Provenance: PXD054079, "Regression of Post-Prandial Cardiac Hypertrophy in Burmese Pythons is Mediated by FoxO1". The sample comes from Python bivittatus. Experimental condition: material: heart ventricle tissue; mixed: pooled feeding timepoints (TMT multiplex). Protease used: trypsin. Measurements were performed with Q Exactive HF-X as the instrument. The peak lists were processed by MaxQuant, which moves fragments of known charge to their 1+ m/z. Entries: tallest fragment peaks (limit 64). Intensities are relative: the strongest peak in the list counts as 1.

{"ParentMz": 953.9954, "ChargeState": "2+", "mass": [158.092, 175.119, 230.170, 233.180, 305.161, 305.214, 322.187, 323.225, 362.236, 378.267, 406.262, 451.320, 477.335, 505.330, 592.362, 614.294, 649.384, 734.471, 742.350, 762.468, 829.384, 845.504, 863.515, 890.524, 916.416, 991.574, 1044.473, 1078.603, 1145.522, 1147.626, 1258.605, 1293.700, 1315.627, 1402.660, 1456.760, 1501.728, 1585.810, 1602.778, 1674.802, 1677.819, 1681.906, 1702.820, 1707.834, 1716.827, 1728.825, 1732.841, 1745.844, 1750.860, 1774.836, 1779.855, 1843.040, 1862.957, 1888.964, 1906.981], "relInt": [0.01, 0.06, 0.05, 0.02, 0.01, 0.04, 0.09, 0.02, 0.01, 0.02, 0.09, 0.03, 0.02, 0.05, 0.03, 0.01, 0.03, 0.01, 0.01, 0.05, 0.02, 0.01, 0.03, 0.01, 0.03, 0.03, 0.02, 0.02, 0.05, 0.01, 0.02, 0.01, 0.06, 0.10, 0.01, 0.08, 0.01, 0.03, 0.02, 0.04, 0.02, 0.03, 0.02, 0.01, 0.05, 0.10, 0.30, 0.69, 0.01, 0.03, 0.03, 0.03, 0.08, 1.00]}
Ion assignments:
175.12: y1
322.19: y2
614.29: y4
742.35: y5
829.38: y6
916.42: y7
1044.47: y8
1145.52: y9
1258.61: y10
1315.63: y11
1402.66: y12
1501.73: y13
406.26: b1
505.33: b2
592.36: b3
649.38: b4
762.47: b5
863.52: b6
991.57: b7
1078.60: b8
1293.70: b10
1456.76: b11
1585.81: b12
158.09: y1-NH3
305.16: y2-NH3
845.50: b6-H2O
1147.63: b9-H2O
378.27: a1
477.34: a2
734.47: a5
1906.98: prec
305.21: tag ion
Best match: [TMTpro]-TVSGLTQSSQYEFR [confident, 99%]
Modifications: a TMTpro tag on the N-terminus
Molecular formula: C77[13C]7H132N20[15N]2O28
Calculated mass: 1905.9757 Da
Error: +0.3 ppm
Cleavages seen: 13 of 13
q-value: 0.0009
Measured neutral mass: 1905.976 Da
Peptide ends: one end was not made by the enzyme
Residues whose order the peaks leave open: none